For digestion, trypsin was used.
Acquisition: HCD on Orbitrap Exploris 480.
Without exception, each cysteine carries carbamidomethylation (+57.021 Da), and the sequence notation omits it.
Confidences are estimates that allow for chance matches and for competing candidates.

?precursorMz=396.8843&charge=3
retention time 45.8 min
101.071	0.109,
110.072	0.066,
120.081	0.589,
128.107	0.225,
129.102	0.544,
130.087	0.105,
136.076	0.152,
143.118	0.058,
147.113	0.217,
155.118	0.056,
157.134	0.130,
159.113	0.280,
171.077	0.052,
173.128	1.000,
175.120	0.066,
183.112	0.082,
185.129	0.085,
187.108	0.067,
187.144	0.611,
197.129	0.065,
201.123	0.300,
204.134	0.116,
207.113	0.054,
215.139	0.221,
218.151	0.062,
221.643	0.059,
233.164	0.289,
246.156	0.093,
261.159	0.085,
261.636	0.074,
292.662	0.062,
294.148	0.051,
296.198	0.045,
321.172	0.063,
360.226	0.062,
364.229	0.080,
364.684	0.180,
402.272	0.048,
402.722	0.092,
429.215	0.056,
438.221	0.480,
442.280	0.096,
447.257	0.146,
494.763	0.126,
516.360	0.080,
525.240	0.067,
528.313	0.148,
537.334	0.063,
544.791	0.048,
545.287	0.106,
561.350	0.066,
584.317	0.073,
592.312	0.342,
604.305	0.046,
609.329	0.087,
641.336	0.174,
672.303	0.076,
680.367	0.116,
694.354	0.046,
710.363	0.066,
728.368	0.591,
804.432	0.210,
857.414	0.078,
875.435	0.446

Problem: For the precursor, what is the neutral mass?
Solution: 1187.631 Da, which is the difference m/z − 1.00728 multiplied by 3.

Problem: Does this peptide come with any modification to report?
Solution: Negative.

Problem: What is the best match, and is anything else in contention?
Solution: VTLFSGHSGVGK
Confidence in the match: 99%

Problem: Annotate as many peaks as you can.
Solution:
173.13  a(2)
187.14  int. TL-CO
728.37  y(8)
120.08  F immonium
129.10  y(1)-H2O
438.22  y(9)++
875.44  y(9)
201.12  b(2)
233.16  int. LF-CO
215.14  int. TL
147.11  y(1)
364.68  y(8)++
641.34  y(7)
447.26  y(5)
494.76  y(10)++
204.13  y(2)
545.29  y(11)++
130.09  y(1)-NH3
261.16  int. LF
183.11  b(2)-H2O
584.32  y(6)
187.11  y(2)-NH3
710.36  y(8)-H2O
110.07  H immonium
197.13  int. TL-H2O
321.17  y(7)++
360.23  y(4)
292.66  y(6)++
429.22  y(9)-H2O++
296.20  b(3)-H2O

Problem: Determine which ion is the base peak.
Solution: Assignment for m/z 173.128: a(2), i.e. the first 2 residues (VT), charge 1+, minus CO.

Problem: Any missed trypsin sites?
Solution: No, none.

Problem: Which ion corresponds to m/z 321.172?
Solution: Identity of m/z 321.172: y(7)++ - the last 7 residues (GHSGVGK), charge 2+.

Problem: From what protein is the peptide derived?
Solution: Small ribosomal subunit biogenesis GTPase RsgA (rsgA_2, A0A6N2VKH3, Bacteroides intestinalis), residues 179 to 190; the same sequence is also encoded elsewhere (other genes: 1).